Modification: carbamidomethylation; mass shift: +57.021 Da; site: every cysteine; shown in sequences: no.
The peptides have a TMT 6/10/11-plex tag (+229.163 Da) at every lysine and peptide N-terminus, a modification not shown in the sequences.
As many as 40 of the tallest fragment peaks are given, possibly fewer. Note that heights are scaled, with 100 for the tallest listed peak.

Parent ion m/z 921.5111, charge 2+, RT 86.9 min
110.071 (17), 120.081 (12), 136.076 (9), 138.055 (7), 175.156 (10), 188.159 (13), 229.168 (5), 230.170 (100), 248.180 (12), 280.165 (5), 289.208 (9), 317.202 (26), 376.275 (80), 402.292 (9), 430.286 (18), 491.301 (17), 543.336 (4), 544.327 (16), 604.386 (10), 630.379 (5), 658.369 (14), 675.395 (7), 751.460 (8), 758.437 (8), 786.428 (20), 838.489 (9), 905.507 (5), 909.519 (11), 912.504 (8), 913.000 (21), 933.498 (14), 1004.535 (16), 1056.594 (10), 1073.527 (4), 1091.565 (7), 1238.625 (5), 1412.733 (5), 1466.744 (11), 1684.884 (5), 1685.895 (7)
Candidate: SLNNQFASFIDK
Match confidence: 99%
Mods: only the fixed ones | Theoretical neutral mass: 1841.0089 Da | Precursor mass error: -0.7 ppm | Protein's organism: Homo sapiens | Order taken from the database: none
Identified fragments:
110.071 17 ?
120.081 12 imm. F
136.076 9 ?
138.055 7 ?
175.156 10 ?
188.159 13 ?
229.168 5 ?
230.170 100 cleaved tag
248.180 12 ?
280.165 5 ?
289.208 9 a1
317.202 26 b1
376.275 80 y1
402.292 9 a2
430.286 18 b2
491.301 17 y2
543.336 4 ?
544.327 16 b3
604.386 10 y3
630.379 5 a4
658.369 14 b4
675.395 7 ?
751.460 8 y4
758.437 8 a5
786.428 20 b5
838.489 9 y5
905.507 5 a6
909.519 11 y6
912.504 8 prec-H2O++
913.000 21 prec-NH3++
933.498 14 b6
1004.535 16 b7
1056.594 10 y7
1073.527 4 ?
1091.565 7 b8
1238.625 5 b9
1412.733 5 y10
1466.744 11 b11
1684.884 5 ?
1685.895 7 ?

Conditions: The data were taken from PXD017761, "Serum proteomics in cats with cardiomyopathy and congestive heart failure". The sample is from Felis catus. Sample conditions: material: serum. Digested with trypsin. Measured on Q Exactive.